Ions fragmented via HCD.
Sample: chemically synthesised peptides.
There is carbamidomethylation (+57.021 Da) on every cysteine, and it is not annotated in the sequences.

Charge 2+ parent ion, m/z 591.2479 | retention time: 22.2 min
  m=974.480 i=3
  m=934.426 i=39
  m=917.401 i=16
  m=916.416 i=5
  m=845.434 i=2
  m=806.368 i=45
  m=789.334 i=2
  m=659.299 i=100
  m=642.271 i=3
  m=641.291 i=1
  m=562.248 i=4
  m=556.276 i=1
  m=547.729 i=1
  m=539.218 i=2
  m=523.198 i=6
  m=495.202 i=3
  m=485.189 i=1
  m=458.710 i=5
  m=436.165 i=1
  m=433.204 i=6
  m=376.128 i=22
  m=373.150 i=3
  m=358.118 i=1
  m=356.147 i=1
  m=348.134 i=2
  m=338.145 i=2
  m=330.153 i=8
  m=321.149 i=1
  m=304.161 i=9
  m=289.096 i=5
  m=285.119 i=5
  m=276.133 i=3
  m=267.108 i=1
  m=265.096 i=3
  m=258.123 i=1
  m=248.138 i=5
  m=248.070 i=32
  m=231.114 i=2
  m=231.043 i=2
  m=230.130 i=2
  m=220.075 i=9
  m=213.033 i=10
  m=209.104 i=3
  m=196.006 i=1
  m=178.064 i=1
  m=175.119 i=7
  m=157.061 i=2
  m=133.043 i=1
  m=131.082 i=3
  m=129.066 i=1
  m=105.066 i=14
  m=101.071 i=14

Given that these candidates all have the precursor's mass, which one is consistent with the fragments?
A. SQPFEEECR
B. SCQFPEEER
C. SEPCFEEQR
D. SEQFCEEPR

Option B: SCQFPEEER. In terms of matched b and y ions, the counts are 2 for A, 12 for B, 2 for C and 2 for D.

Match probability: 99%
Fragment annotation: 175.12 is y1 | 304.16 is y2 | 433.20 is y3 | 562.25 is y4 | 659.30 is y5 | 330.15 is y5++ | 806.37 is y6 | 934.43 is y7 | 547.73 is y8++ | 248.07 is b2 | 376.13 is b3 | 523.20 is b4 | 641.29 is y5-H2O | 642.27 is y5-NH3 | 321.15 is y5-H2O++ | 789.33 is y6-NH3 | 916.42 is y7-H2O | 917.40 is y7-NH3 | 458.71 is y7-H2O++ | 539.22 is y8-NH3++ | 358.12 is b3-H2O | 220.08 is a2 | 348.13 is a3 | 495.20 is a4 | 248.14 is internal QF-CO | 276.13 is internal QF | 289.10 is internal CQ | 356.15 is internal PEE | 436.17 is internal CQF | 485.19 is internal PEEE | 101.07 is Imm-Q | 133.04 is Imm-C(cam)